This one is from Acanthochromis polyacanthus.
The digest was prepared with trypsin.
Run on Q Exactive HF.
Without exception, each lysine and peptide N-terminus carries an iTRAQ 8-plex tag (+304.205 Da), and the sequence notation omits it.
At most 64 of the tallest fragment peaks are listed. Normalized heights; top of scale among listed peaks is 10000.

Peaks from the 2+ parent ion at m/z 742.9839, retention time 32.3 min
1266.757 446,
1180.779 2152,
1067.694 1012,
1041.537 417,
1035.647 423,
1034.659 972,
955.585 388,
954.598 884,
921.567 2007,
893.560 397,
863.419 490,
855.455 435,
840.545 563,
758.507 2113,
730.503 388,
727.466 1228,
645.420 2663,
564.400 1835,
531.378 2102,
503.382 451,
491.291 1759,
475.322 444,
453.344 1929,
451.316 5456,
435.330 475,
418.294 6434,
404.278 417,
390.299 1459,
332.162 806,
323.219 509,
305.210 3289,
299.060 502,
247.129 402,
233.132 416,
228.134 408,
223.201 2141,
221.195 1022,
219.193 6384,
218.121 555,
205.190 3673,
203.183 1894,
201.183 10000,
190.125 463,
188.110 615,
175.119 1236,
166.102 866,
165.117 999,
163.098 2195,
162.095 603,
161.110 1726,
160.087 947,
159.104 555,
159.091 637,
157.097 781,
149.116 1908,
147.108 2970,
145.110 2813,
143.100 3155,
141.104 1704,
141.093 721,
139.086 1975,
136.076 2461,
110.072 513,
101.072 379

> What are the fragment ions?
y1 +K (451.316), y2 +I (564.400), y3 +Y (727.466), y4 +L (840.545), y5 +N (954.598), b1 +L (418.294), b2 +L (531.378), b3 +N (645.420), b4 +L (758.507), b5 +Y (921.567), b6 +I (1034.659), a1 (390.299), a2 (503.382), immonium Y (136.076), whole tag (305.210)

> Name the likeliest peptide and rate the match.
LLNLYIK, almost certain, 99%

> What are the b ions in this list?
b1, b2, b3, b4, b5 and b6.

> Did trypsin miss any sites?
Count: 0.